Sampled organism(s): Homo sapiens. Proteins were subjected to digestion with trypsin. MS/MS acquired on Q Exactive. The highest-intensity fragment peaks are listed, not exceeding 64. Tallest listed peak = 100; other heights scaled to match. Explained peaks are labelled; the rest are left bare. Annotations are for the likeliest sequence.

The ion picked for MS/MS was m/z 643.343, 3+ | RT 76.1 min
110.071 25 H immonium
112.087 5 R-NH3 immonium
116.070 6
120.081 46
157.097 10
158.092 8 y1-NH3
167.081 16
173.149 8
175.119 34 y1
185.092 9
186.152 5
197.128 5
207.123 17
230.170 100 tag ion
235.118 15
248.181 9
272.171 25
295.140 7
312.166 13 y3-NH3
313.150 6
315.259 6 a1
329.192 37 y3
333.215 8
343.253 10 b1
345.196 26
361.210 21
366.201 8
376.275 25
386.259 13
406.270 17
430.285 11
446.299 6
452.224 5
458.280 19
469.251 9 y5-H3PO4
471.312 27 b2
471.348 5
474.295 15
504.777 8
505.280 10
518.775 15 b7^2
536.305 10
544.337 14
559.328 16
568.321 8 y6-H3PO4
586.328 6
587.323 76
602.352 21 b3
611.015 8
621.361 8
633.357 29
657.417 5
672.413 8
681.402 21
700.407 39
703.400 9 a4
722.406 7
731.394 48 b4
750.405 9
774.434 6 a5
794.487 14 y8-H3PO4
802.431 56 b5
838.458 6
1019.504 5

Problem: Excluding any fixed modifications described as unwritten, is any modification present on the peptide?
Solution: Yes: a TMT 6/10/11-plex tag on the N-terminus and phosphorylation on T12.

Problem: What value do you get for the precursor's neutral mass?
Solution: M = (m/z − 1.00728) × 3 = 1927.007 Da.

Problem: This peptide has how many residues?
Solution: It contains 15 residues.

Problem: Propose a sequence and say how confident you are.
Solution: [+229.1629]-LQMEAPHIIVGT[+79.9663]PGR
ID confidence: very likely
Lower-ranked matches: none in contention